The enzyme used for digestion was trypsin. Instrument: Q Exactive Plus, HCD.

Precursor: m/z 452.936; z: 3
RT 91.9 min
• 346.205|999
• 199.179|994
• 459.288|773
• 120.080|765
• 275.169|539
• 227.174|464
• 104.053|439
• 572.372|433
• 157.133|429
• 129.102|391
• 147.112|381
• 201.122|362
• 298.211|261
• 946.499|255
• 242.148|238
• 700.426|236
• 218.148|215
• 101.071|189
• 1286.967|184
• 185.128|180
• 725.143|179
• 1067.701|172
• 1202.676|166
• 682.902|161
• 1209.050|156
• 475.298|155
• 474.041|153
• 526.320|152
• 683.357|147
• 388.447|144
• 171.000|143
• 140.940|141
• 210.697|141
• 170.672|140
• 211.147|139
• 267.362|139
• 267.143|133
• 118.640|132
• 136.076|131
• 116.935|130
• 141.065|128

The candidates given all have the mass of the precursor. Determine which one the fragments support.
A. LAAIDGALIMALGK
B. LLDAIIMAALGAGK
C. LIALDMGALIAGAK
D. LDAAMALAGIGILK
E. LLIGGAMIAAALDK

Pick C, LIALDMGALIAGAK. Matched b and y ions: 2 for A, 4 for B, 11 for C, 1 for D and 2 for E.

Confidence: 0.99
Explained peaks: 147.112 = y1 +K; 218.148 = y2 +A; 275.169 = y3 +G; 346.205 = y4 +A; 459.288 = y5 +I; 572.372 = y6 +L; 700.426 = y8 +GA; 946.499 = y10 +DM; 227.174 = b2 +LI; 298.211 = b3 +A; 526.320 = b5 +LD; 129.102 = y1-H2O; 201.122 = y2-NH3; 199.179 = a2; 157.133 = IA-CO internal; 185.128 = IA internal; 242.148 = GAL internal; 104.053 = imm(M)